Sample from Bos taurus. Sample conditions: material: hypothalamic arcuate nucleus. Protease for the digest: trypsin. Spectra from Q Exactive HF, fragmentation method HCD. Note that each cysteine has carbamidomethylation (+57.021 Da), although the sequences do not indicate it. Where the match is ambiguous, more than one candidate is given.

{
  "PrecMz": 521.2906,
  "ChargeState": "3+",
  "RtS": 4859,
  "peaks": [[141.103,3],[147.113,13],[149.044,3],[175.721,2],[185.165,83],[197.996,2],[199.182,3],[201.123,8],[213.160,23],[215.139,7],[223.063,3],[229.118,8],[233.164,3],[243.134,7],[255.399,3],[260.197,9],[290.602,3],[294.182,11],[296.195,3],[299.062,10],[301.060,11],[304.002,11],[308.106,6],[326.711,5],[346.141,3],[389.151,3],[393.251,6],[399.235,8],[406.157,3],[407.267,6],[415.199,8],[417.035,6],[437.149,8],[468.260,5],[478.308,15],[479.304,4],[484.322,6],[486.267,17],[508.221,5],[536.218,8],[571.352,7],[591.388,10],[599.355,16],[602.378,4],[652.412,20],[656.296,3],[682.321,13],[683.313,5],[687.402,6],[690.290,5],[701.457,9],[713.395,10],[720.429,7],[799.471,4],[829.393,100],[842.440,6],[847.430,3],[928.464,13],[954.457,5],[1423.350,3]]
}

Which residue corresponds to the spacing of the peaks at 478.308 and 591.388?
Measured gap 113.080 versus residue mass 113.084: a match to leucine or isoleucine (L/I).

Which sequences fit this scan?
1. RIESLNEEIAFLK (prob. 0.99)

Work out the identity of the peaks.
147.11 y1 | 260.20 y2 | 296.20 y5^2 | 399.24 b3 | 407.27 y3 | 468.26 b4-H2O | 478.31 y4 | 486.27 b4 | 591.39 y5 | 599.36 b5 | 713.40 b6 | 720.43 y6 | 842.44 b7 | 954.46 b8-NH3
Likely also present: LVFCEVFK, 2+, precursor 521.28. Ions: 213.16 b2 | 294.18 y2 | 393.25 y3 | 682.32 y5 | 829.39 y6 | 928.46 y7